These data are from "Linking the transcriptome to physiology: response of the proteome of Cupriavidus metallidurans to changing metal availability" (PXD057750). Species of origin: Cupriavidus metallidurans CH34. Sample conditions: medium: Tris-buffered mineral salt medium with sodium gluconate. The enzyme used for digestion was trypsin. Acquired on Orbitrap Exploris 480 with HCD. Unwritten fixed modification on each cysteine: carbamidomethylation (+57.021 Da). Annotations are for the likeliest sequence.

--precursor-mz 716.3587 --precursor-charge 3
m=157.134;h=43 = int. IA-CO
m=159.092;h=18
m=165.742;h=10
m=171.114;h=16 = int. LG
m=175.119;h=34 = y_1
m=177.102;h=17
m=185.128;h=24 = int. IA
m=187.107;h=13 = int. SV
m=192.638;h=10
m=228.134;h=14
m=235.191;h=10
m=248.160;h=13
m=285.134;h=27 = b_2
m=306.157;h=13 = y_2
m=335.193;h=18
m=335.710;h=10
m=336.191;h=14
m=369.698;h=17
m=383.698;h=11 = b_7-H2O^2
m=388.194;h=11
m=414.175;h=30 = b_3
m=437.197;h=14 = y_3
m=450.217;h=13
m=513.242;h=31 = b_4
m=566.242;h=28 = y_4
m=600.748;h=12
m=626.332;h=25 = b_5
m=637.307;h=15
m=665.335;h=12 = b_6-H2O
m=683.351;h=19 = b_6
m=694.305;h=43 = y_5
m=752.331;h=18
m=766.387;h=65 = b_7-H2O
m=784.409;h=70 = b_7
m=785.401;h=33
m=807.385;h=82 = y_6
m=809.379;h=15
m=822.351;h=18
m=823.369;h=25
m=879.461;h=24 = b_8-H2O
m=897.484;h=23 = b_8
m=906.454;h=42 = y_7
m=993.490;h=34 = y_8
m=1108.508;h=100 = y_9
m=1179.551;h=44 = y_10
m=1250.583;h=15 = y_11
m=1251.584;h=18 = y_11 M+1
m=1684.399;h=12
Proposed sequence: FHEVLGTIAAN[+0.9840]SVLQEMMR
Estimated probability: 99%
Not ruled out: none
PTMs: deamidation on N11
Chemical formula: C93H151N25O29S2
Error: -0.4 ppm
Bond coverage: 17 of 18
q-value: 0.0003
Protein's organism: Cupriavidus metallidurans